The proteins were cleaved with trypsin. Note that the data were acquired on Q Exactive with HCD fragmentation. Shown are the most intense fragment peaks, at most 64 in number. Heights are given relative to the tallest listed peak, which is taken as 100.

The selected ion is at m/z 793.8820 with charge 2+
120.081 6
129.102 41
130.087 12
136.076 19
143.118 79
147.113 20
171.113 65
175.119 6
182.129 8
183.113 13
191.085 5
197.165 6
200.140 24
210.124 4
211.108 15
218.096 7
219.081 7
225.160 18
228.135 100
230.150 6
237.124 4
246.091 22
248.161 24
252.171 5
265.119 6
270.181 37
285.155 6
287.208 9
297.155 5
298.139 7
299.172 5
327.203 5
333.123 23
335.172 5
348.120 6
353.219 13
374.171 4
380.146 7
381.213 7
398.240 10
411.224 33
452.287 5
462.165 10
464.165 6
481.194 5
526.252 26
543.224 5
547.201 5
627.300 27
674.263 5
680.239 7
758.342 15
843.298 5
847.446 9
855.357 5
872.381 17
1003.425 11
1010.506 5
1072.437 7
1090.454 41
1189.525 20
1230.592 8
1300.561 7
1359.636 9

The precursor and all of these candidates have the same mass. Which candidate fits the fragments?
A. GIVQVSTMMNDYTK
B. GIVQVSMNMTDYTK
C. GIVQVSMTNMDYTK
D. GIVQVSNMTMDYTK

B
Matched b and y ion counts: 10 for A, 13 for B, 11 for C and 11 for D.

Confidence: high
Interpreted peaks: {"y1": 147.113, "y2": 248.161, "y3": 411.224, "y4": 526.252, "y5": 627.300, "y6": 758.342, "y7": 872.381, "y8": 1003.425, "y9": 1090.454, "y10": 1189.525, "b2": 171.113, "b3": 270.181, "b4": 398.240, "y1-H2O": 129.102, "y1-NH3": 130.087, "y2-H2O": 230.150, "y7-NH3": 855.357, "y9-H2O": 1072.437, "y11-NH3": 1300.561, "b3-H2O": 252.171, "b4-NH3": 381.213, "a2": 143.118, "internal-SM-CO": 191.085, "internal-VQ-CO": 200.140, "internal-MN-CO": 218.096, "internal-SM": 219.081, "internal-VQ": 228.135, "internal-YT-CO": 237.124, "internal-MN": 246.091, "internal-YT": 265.119, "internal-VQV": 327.203, "internal-SMN": 333.123, "internal-MTD": 348.120, "internal-TDY": 380.146, "internal-NMTD": 462.165, "internal-SMNM": 464.165, "internal-TDYT": 481.194, "imm. Y": 136.076}